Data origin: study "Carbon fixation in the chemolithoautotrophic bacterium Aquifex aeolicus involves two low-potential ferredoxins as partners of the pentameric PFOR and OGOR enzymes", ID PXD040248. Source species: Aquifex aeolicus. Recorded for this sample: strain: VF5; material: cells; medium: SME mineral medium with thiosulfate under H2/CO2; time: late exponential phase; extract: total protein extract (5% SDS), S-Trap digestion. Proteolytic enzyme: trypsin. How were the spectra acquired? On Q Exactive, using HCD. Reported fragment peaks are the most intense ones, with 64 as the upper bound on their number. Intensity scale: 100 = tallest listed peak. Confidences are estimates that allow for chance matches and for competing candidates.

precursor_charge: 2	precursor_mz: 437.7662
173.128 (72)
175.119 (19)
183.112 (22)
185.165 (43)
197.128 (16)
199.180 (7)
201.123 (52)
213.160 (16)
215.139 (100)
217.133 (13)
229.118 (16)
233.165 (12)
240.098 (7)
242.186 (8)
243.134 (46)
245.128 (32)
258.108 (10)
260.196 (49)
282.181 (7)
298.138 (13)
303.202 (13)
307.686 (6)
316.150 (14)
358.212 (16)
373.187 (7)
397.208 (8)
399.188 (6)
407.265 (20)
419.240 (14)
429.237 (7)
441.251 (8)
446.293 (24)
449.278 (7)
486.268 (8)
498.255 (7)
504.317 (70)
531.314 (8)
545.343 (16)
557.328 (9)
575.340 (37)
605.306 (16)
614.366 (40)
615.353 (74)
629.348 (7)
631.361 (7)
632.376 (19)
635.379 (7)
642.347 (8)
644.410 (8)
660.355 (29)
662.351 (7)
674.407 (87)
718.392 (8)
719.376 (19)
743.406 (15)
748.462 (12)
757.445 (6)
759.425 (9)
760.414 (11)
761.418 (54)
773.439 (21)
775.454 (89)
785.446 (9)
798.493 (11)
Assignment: VTVESVLK 0.99
PTMs: none; Formula: C39H71N9O13; Theoretical neutral mass: 873.5171 Da; Explained intensity: 42%; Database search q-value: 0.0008; From protein: Polysaccharide chain length determinant N-terminal domain-containing protein (aq_506, O66795); Residues: 137-144; Residues whose order the peaks leave open: S5-V6, L7-K8
Fragment ions:
173.128 → a2
183.112 → b2-18
201.123 → b2
215.139 → y4-17^2
242.186 → y2-18
260.196 → y2
282.181 → b3-18
298.138 → int. VES-18
316.150 → int. VES
429.237 → b4
446.293 → y4
498.255 → b5-18
557.328 → y5-18
575.340 → y5
674.407 → y6
757.445 → y7-18
775.454 → y7